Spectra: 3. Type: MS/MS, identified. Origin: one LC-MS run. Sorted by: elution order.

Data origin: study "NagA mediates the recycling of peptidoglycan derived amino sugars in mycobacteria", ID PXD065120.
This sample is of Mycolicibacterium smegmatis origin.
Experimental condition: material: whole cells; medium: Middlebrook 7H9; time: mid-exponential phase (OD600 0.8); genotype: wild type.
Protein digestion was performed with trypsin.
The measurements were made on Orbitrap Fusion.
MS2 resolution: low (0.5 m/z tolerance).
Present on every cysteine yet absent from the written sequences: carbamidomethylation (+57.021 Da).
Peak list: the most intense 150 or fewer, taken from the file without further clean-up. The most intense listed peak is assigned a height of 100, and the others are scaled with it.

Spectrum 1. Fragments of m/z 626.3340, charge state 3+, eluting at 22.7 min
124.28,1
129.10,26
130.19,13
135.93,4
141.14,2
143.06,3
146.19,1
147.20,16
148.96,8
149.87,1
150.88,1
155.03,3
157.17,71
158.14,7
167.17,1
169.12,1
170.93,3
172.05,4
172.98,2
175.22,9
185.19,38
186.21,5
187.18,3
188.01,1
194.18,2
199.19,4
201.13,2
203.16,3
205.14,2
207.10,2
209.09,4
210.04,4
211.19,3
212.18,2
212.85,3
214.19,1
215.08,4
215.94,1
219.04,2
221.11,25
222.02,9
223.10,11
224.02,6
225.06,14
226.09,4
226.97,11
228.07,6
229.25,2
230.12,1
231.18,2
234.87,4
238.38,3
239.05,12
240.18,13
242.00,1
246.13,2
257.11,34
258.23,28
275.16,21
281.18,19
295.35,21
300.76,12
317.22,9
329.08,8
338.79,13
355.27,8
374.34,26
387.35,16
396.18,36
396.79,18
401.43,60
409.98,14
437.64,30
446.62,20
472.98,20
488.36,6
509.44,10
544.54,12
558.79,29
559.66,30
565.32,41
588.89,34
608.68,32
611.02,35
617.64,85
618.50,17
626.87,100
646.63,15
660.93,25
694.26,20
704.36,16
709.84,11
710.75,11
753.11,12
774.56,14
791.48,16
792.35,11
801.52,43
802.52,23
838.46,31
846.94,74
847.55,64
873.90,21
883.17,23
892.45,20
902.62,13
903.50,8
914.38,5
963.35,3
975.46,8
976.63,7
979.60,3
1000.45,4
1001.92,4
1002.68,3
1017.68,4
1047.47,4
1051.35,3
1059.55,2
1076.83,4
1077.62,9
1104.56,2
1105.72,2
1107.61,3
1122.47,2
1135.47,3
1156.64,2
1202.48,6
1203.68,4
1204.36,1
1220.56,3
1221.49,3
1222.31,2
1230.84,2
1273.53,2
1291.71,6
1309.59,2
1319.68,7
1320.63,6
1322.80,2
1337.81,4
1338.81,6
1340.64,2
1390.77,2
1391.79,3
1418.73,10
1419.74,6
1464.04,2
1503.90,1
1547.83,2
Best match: IAPTRPHSDTPGSSVVQK
Certainty: 99%
Calculated monoisotopic mass: 1875.9803 Da
Precursor mass error: -0.1 ppm
Bond coverage: 12 of 17
Protein: Hemerythrin HHE cation binding region (MSMEI_6051, I7GAB3)
Species: Mycolicibacterium smegmatis
Peaks accounted for: 147.20 y1, 275.16 y2, 374.34 y3, 704.36 y7, 801.52 y8, 401.43 y8(2+), 902.62 y9, 1017.68 y10, 509.44 y10(2+), 1104.56 y11, 1338.81 y13, 846.94 y16(2+), 565.32 y16(3+), 588.89 y17(3+), 185.19 b2, 387.35 b7(2+), 975.46 b9, 488.36 b9(2+), 1230.84 b12, 1503.90 b15, 129.10 y1-18, 257.11 y2-18, 660.93 y13-18(2+), 157.17 a2, 355.27 a4, 802.52 y8 13C, 903.50 y9 13C

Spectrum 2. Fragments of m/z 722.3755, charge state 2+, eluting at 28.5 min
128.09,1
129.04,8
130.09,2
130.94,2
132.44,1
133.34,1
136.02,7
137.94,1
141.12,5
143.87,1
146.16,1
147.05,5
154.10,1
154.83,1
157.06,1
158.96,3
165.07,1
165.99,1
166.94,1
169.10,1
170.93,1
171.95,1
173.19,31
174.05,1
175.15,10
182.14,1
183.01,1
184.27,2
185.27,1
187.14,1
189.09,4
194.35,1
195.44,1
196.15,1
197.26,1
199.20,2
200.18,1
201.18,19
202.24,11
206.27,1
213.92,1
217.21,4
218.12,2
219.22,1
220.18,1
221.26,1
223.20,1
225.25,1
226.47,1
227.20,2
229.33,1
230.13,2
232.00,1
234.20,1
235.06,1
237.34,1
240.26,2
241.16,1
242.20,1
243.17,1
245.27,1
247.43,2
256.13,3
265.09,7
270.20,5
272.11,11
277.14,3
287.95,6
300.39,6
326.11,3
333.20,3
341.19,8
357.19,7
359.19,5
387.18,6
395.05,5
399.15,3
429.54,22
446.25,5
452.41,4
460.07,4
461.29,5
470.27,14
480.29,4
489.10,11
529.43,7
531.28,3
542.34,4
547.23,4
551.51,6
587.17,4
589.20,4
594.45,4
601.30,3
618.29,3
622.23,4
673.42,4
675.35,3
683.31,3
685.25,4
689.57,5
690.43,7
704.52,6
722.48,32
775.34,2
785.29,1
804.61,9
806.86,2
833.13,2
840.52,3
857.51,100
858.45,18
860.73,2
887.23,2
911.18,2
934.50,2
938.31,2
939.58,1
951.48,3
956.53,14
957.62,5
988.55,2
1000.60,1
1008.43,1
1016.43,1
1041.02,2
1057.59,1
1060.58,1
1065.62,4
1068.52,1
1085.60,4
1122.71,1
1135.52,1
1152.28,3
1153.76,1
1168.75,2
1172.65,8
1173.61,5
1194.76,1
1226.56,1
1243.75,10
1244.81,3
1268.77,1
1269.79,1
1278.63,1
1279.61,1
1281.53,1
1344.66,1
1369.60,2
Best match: SIASEVPAAEKADR
Certainty: 99%
Calculated monoisotopic mass: 1442.7365 Da
Precursor mass error: -0.1 ppm
Bond coverage: 7 of 13
Protein: Pyruvate carboxylase (pca, I7G857)
Species: Mycolicibacterium smegmatis
Peaks accounted for: 175.15 y1, 618.29 y5, 857.51 y8, 429.54 y8(2+), 956.53 y9, 1085.60 y10, 1172.65 y11, 1243.75 y12, 201.18 b2, 272.11 b3, 359.19 b4, 601.30 y5-17, 840.52 y8-17, 341.19 b4-18, 470.27 b5-18, 1065.62 b11-18, 173.19 a2, 858.45 y8 13C, 957.62 y9 13C, 1173.61 y11 13C, 1244.81 y12 13C

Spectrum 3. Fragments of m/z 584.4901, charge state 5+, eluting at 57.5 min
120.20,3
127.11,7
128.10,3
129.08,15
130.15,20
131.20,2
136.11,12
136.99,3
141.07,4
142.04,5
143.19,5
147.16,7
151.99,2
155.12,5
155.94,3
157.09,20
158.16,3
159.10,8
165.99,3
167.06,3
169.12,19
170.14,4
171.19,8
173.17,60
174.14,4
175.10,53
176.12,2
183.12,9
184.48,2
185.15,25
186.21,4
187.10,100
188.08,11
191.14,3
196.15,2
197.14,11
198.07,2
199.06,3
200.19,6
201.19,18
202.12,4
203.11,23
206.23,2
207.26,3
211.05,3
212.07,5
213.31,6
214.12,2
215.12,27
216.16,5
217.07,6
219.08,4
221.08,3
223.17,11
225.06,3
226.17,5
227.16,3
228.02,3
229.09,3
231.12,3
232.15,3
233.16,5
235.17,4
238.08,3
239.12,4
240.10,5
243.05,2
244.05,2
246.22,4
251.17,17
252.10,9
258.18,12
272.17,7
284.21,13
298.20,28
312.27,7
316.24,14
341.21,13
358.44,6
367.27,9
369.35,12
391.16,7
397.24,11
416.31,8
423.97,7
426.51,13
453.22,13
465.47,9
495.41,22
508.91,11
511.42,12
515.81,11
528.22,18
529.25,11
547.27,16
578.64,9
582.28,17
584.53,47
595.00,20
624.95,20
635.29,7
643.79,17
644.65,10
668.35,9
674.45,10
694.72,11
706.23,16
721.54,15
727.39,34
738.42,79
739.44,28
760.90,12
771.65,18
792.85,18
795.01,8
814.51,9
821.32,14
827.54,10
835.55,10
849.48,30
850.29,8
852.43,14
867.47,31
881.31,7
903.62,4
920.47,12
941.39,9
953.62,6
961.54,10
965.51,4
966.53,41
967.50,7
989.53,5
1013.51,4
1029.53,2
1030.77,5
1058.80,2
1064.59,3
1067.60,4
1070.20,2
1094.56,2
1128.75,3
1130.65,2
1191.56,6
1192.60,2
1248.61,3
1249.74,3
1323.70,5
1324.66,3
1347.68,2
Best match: DVTVGAPVDM[+15.9949]RPFAVVSGDHNPIHTDR
Certainty: 99%
Calculated monoisotopic mass: 2917.4141 Da
Precursor mass error: +0.0 ppm
Bond coverage: 11 of 26
Protein: Fatty acid synthase (MSMEI_4637, I7GCU8)
Species: Mycolicibacterium smegmatis
Peaks accounted for: 175.10 y1, 391.16 y3, 528.22 y4, 738.42 y6, 852.43 y7, 989.53 y8, 495.41 y8(2+), 1248.61 y11, 624.95 y11(2+), 1347.68 y12, 674.45 y12(2+), 727.39 y19(3+), 215.12 b2, 316.24 b3, 965.51 b19(2+), 157.09 y1-18, 197.14 b2-18, 298.20 b3-18, 397.24 b4-18, 187.10 a2